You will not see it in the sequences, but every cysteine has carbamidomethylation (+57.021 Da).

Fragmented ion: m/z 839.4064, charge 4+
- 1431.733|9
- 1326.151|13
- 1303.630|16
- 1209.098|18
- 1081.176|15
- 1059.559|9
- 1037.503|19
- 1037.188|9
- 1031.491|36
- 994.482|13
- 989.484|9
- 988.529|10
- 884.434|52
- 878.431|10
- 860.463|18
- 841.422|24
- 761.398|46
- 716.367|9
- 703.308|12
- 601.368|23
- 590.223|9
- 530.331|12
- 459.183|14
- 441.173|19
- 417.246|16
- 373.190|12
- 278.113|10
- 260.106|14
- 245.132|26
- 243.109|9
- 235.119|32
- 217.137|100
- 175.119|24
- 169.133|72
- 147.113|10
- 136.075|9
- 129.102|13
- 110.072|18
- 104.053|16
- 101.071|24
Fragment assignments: 101.071 = imm Q, 104.053 = imm M, 110.072 = imm H, 136.075 = imm Y, 175.119 = y1, 217.137 = a2, 235.119 = internal PH, 243.109 = internal QN, 245.132 = b2, 260.106 = internal MQ, 373.190 = b3, 417.246 = y3, 459.183 = internal QNTD, 530.331 = y4, 601.368 = y5, 703.308 = b6, 716.367 = y12^2, 761.398 = y6, 860.463 = y7, 884.434 = y22^3, 988.529 = y8, 994.482 = y25^3, 1059.559 = y9, 1209.098 = y20^2, 1303.630 = y11, 1326.151 = y22^2, 1431.733 = y12
Possible identities:
1) IMQNTDPHSQEYVEHLKDEAQVCAIIER picked at isotope +1: 0.90
Mods: only the fixed ones
Observed mass: 3353.596 Da (M+1 peak)

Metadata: Sample species: Homo sapiens. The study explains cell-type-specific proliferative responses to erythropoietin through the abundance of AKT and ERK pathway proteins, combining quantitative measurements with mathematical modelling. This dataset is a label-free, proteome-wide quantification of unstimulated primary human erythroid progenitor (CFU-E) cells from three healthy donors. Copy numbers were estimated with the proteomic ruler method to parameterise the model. Conditions of this sample: strain: primary erythroid progenitor (CFU-E) cells; material: whole cell lysate; clinical group: healthy donor; treatment: unstimulated, growth factor deprived; method: label-free LC-MS/MS, Q Exactive. Protease used: trypsin. The method of fragmentation was HCD.